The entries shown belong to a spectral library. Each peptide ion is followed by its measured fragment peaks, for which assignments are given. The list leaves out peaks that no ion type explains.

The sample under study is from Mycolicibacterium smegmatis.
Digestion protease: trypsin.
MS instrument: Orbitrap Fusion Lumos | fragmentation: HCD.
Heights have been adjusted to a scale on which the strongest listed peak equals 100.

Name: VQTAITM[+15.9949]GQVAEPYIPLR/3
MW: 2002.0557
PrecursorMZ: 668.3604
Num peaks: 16
211.107 6 b2-NH3
228.133 12 b2
261.123 6 int(PY)
368.229 7 y3-NH3
379.730 23 y6^2+
385.254 24 y3
400.217 6 b4
434.171 8 int(TM[+15.9949]GQ)
513.301 7 b5
661.401 7 y5
758.452 100 y6
887.494 19 y7
929.440 6 b9-NH3
946.464 12 b9
958.529 30 y8
1057.603 9 y9
Estimated probability: 0.99